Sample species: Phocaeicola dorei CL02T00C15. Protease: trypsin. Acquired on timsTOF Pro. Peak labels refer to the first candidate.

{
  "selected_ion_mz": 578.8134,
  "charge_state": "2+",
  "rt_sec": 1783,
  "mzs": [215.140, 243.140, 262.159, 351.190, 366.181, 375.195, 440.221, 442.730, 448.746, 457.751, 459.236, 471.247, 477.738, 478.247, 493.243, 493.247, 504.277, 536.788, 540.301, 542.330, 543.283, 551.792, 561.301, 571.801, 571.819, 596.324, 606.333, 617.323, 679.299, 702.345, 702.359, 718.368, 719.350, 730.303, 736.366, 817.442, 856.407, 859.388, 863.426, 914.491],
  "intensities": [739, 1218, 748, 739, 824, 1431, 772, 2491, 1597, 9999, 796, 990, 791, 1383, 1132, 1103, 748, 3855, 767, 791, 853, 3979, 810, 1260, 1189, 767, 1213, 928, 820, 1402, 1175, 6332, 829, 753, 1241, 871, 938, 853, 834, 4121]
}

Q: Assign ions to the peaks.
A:
mz,ion
375.195,y3 +NNK
617.323,y5 +EI
718.368,y6 +T
817.442,y7 +V
914.491,y8 +P
457.751,y8^2
540.301,b5
471.247,y4-NH3
448.746,y8-H2O^2
215.140,a2

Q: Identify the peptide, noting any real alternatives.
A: LEPVTEINNK
Estimated confidence: 99%
Lower-ranked matches: none

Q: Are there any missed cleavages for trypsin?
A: Missed cleavages: none.

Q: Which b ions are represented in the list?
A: b5.

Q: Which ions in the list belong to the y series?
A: y3, y5, y6, y7 and y8.